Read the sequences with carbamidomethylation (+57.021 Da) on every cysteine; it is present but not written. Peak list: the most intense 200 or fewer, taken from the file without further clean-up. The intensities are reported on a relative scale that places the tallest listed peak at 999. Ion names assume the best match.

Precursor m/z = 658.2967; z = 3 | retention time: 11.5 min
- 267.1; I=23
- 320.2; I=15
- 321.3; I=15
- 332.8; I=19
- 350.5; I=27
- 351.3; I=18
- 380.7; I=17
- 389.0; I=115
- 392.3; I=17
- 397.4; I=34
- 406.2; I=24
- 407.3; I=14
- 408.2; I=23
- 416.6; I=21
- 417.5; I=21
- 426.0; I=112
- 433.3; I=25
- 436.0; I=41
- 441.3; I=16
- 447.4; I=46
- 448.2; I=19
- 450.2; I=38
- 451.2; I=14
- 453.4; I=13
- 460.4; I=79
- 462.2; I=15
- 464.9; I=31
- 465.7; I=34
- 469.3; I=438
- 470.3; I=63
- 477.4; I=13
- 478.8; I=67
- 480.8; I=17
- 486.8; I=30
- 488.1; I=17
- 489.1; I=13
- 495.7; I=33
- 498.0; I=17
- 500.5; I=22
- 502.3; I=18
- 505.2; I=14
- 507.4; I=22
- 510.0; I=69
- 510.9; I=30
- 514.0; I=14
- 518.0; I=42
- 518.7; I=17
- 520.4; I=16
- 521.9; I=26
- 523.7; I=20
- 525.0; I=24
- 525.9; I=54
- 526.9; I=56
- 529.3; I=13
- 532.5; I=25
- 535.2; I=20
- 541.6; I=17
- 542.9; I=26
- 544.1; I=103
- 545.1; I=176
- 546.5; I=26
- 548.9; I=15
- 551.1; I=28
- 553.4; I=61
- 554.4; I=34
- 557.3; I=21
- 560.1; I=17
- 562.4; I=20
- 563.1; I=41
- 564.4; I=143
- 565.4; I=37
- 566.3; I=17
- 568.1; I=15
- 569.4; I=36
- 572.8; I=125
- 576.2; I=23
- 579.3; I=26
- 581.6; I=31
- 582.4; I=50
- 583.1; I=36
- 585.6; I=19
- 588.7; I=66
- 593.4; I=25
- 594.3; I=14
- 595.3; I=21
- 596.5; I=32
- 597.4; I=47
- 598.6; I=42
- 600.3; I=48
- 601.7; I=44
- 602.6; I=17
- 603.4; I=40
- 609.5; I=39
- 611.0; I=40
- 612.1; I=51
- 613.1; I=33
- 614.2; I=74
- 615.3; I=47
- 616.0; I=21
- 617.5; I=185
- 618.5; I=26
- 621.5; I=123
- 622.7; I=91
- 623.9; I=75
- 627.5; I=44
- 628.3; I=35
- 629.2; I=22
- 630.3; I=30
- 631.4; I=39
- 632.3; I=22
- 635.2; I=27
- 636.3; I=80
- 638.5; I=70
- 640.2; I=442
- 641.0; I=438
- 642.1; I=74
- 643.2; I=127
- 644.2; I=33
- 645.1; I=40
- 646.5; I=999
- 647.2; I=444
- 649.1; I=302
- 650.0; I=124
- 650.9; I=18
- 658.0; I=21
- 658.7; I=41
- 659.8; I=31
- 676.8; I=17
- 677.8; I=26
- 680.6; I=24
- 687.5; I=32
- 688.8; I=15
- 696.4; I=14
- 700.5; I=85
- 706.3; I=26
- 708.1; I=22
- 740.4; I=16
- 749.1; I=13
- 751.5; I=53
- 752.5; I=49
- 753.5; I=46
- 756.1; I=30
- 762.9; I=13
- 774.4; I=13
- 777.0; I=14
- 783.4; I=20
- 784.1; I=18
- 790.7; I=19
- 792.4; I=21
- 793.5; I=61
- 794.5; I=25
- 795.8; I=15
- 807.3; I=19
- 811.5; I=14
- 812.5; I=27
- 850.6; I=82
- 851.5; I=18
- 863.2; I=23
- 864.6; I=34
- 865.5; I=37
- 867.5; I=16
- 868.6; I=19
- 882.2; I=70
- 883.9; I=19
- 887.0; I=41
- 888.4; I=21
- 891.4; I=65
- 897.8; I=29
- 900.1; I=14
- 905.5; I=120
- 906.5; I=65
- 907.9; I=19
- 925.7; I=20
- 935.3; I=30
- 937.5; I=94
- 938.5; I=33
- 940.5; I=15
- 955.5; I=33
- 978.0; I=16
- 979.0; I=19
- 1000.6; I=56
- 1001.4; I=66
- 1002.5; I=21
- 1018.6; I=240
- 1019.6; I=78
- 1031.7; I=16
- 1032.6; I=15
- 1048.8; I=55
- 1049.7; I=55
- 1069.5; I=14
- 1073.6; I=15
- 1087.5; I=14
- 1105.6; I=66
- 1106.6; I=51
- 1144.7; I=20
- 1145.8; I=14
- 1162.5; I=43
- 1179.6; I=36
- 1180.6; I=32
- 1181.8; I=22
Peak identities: y5 at 646.5 | y6 at 793.5 | y7++ at 426.0 | y8 at 937.5 | y8++ at 469.3 | b5 at 460.4 | b11-H2O at 1018.6 | y7 or b17++ at 850.6 | y6 M+1 at 794.5 | y8 M+1 at 938.5 | b11-H2O M+1 at 1019.6
Likeliest peptide: SATLSSTESTASGM(ox)QDEVR
Certainty: highly likely, 90%
Modifications: oxidation on M14
Monoisotopic mass: 1971.8691 Da
Error: -0.4 ppm
Bonds covered: 5 of 18
Residues the ladder does not order: S1-S5, S6-A11, Q15-R19

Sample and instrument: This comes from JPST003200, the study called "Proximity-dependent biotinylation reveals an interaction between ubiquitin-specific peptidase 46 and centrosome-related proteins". The specimen is from Mus musculus. Sample conditions: strain: Neuro2a; material: cells; treatment: biotin; extract: streptavidin pull-down, SDS-PAGE gel slice, in-gel trypsin digest; method: nanoLC C18, LTQ-Orbitrap Velos Pro, data-dependent CID. Protein digestion was performed with trypsin. Fragments were measured at unit resolution, so match them within 0.5 m/z.